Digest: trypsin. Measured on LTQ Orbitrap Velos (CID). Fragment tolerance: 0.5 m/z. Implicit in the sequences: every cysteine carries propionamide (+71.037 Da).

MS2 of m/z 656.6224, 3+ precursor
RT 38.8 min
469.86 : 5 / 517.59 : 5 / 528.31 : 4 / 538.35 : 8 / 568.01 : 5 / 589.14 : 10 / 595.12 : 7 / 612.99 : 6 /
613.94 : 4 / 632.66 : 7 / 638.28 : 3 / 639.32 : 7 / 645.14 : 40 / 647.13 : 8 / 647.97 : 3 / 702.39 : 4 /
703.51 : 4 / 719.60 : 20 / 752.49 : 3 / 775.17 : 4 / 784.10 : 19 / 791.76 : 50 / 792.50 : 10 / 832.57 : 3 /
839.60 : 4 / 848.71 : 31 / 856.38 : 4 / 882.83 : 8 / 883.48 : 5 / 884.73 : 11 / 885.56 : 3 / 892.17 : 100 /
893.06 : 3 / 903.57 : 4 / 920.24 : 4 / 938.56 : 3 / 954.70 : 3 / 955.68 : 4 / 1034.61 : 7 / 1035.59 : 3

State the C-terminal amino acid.
Residue: arginine (R).

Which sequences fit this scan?
- GQSEECEPVWVDPEHR | confident

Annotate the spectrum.
y4 = 538.35, y9²⁺ = 568.01, y14-H2O³⁺ = 589.14, y11²⁺ = 719.60, y6 = 752.49, y12²⁺ = 784.10, y13²⁺ = 848.71, y14²⁺ = 892.17, y7 = 938.56

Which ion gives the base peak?
The ion y14²⁺ accounts for m/z 892.17: the last 14 residues (SEECEPVWVDPEHR), charge 2+.

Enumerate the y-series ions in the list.
y4, y6, y7, y9, y11, y12, y13 and y14.